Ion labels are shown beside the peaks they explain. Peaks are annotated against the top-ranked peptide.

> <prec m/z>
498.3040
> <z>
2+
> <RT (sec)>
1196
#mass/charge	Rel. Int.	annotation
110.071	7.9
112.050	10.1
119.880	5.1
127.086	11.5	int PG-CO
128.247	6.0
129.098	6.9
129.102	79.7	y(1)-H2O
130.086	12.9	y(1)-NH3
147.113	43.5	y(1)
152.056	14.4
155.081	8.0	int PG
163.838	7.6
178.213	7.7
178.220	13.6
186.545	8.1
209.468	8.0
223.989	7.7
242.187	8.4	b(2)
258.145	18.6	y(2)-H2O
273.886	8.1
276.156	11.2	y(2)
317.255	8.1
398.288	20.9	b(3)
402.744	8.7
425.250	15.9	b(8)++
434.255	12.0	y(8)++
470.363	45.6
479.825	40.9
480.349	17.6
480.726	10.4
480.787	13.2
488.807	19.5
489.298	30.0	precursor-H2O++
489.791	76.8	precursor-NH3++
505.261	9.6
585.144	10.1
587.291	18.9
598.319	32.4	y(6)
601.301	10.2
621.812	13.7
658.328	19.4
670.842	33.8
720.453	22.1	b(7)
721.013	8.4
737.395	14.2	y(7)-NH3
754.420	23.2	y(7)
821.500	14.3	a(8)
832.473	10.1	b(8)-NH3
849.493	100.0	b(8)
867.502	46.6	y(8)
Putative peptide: KLRPPGAEK
Match probability: 0.99
Chemical formula: C44H78N14O12
Monoisotopic mass: 994.5924 Da
Precursor mass error: +1.1 ppm
Share of listed intensity explained: 61%
Bonds covered: 5 of 8
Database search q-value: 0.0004
Protein's organism: Homo sapiens
Precursor neutral mass: 994.593 Da

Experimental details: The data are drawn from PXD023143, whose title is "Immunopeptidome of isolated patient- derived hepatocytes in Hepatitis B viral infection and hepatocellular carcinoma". Species: Homo sapiens. Conditions of this sample: extract: HLA-I bound peptides (immunoprecipitation). The workflow contained no protease digestion step. Mass spectrometer: Orbitrap Fusion Lumos. Fragmentation method: HCD.